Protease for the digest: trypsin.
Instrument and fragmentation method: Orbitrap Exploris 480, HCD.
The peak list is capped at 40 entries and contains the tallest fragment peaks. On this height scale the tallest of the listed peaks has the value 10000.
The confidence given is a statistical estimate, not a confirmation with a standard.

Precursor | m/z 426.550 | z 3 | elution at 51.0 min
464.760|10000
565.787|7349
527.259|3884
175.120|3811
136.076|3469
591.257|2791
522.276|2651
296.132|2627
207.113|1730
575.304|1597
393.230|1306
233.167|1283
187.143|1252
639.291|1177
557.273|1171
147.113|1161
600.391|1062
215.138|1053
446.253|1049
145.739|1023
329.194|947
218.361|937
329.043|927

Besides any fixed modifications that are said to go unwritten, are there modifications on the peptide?
No modifications to list.

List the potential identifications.
FSDLREHFAR [99%]

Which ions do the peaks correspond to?
* 175.120 = y1
* 207.113 = a2
* 393.230 = y3
* 464.760 = y7^2+
* 522.276 = y8^2+
* 557.273 = y9-17^2+
* 565.787 = y9^2+

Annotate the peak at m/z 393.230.
It is y3 at m/z 393.230: the last 3 residues (FAR), charge 1+.

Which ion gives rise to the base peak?
The identity of the m/z 464.760 peak is y7^2+: the last 7 residues (LREHFAR), charge 2+.

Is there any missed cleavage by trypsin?
After R5; 1 in total.

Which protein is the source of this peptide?
Exocyst complex component 1 (Exoc1, Q8R3S6), residues 336 to 345.